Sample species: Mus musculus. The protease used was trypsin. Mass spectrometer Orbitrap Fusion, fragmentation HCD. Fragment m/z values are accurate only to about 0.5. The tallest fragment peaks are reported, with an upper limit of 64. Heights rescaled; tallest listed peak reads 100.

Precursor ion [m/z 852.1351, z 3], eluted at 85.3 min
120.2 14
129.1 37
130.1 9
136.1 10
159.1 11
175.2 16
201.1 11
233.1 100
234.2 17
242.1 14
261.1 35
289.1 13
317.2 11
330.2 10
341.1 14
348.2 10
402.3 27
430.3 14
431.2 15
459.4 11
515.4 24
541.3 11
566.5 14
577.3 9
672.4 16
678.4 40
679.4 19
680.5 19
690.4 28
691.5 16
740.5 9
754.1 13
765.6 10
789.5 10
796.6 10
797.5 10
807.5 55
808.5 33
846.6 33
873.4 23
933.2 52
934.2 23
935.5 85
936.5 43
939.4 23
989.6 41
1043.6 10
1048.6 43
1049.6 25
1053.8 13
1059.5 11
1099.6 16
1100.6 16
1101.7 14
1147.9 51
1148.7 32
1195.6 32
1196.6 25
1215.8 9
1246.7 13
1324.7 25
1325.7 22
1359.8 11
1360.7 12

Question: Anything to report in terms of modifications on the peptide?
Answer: Modifications to report: none.

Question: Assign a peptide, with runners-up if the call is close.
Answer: FISTKLPDKTVEFLQEYIINR 0.99

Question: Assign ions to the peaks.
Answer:
ion	m/z
immonium F	120.2
immonium Y	136.1
y1	175.2
a2	233.1
b2	261.1
y2	289.1
b3-H2O	330.2
b3	348.2
y3	402.3
b4-H2O	431.2
y4	515.4
b10²⁺	566.5
b5	577.3
b6-H2O or b12-NH3²⁺	672.4
y5	678.4
y5 M+1	679.4
b6	690.4
b6 M+1	691.5
b13²⁺ or y12-H2O²⁺	754.1
y19³⁺	765.6
y6-H2O	789.5
y6	807.5
y6 M+1	808.5
y15²⁺	933.2
y7	935.5
y7 M+1	936.5
b16²⁺	939.4
y16²⁺	989.6
y8	1048.6
y8 M+1	1049.6
y17²⁺	1053.8
y19²⁺	1147.9
y9	1195.6
y9 M+1	1196.6
y10	1324.7
y10 M+1	1325.7
b12	1359.8

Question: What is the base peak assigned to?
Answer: Identity of m/z 233.1: a2 - the first 2 residues (FI), charge 1+, minus CO.

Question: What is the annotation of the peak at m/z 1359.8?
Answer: m/z 1359.8 is due to b12, that is, the first 12 residues (FISTKLPDKTVE), charge 1+.

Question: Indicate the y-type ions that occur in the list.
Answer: y1, y2, y3, y4, y5, y6, y7, y8, y9, y10, y15, y16, y17 and y19.